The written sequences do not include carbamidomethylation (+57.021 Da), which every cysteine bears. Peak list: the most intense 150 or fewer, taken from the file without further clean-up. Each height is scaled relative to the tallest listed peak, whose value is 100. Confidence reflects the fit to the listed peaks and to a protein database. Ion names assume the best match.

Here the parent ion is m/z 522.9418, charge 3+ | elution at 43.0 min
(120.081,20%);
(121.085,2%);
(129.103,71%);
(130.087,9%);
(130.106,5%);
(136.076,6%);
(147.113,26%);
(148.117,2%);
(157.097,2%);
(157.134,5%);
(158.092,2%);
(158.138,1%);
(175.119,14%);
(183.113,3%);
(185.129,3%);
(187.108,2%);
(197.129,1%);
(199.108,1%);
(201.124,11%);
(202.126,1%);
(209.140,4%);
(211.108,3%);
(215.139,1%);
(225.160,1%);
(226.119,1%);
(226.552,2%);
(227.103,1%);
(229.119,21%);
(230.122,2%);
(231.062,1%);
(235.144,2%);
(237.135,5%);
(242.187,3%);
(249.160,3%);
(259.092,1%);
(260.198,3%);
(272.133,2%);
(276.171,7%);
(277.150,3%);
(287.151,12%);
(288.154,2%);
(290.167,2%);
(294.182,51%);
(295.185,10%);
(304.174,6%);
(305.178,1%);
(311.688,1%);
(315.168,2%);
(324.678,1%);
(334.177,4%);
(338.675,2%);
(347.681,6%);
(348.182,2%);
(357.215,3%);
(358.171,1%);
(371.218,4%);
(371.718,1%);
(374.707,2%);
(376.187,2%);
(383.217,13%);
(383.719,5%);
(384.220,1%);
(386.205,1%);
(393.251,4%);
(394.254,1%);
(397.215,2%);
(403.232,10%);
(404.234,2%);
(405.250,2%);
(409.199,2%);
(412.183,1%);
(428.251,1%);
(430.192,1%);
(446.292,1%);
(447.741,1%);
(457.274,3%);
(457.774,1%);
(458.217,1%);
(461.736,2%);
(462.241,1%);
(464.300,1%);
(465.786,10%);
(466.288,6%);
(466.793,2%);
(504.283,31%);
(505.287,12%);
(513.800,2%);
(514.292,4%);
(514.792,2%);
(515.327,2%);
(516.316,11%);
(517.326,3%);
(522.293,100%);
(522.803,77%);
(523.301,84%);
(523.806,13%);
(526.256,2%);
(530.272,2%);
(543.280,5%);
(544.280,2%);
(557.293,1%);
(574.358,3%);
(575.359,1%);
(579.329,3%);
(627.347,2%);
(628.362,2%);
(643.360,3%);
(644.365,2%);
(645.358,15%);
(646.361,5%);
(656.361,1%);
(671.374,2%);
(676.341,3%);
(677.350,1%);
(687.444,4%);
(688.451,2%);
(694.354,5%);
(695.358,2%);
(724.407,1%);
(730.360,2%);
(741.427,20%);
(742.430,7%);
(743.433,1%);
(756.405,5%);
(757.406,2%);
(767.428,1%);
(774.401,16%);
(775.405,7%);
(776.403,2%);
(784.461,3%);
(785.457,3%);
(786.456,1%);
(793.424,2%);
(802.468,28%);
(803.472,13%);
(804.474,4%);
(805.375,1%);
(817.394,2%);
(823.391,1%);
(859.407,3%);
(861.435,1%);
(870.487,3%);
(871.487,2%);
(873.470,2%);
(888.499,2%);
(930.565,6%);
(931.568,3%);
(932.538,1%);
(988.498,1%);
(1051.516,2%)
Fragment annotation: 158.092 (y1-17); 175.119 (y1); 209.140 (a2); 237.135 (b2); 290.167 (b5(2+)); 338.675 (b6-18(2+)); 347.681 (b6(2+)); 348.182 (b6(2+)+i); 386.205 (y3-17); 397.215 (b7(2+)); 403.232 (y3); 404.234 (y3+i); 446.292 (b4-18); 461.736 (b8(2+)); 462.241 (b8(2+)+i); 464.300 (b4); 516.316 (y4); 526.256 (b9(2+)); 579.329 (b5); 627.347 (y5-18); 645.358 (y5); 646.361 (y5+i); 676.341 (b6-18); 677.350 (b6-18+i); 694.354 (b6); 695.358 (b6+i); 774.401 (y6); 775.405 (y6+i); 776.403 (y6+2i); 793.424 (b7); 873.470 (y7); 988.498 (y8); 1051.516 (b9)
Best match: HVKVDDVEEIVER (secure, 99%)
Mods: none
Chemical formula: C67H111N19O24
Monoisotopic mass: 1565.8049 Da
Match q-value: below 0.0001
Protein: NADH:ubiquinone oxidoreductase, NADH-binding (51 kD) subunit (Ferpe_0861, H9UBT2)
Organism: Fervidobacterium pennivorans
Neutral mass: 1565.804 Da
Specificity: one end was not made by the enzyme
Order not shown by the fragments: H1-V2, K3-V4, V11-E12

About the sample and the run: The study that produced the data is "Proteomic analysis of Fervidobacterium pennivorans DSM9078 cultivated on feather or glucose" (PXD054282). Species sampled: Fervidobacterium pennivorans DSM 9078. Sample conditions: strain: DSM 9078; genome: CP003260. Protein cleavage by trypsin. Data were collected on Orbitrap Exploris 480.